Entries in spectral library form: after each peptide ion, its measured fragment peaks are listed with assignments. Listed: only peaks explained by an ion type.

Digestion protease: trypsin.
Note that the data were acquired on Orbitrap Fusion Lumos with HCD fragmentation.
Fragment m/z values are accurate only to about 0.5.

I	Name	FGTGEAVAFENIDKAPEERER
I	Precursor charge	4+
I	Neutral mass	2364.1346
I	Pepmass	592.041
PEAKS
- 177.13;6% <a2>
- 187.14;7% <b2-H2O>
- 205.15;9% <b2>
- 295.26;12% <y4(2+)>
- 443.85;7% <y7(2+)>
- 453.21;9% <y11(3+)>
- 507.99;28% <y8(2+)>
- 545.33;23% <b6-H2O or y13(3+)>
- 565.51;24% <y9(2+)>
- 568.95;29% <y14(3+)>
- 587.90;12% <precursor-H2O(4+)>
- 601.95;19% <y15(3+)>
- 622.11;15% <y10(2+)>
- 625.65;14% <y16(3+)>
- 644.40;6% <b7-H2O>
- 679.14;31% <y11(2+)>
- 743.64;32% <y12(2+)>
- 817.16;56% <y13(2+)>
- 852.68;100% <y14(2+)>
- 902.23;27% <y15(2+)>
- 937.75;24% <y16(2+)>
- 1030.49;6% <y18(2+)>
P(correct): 0.99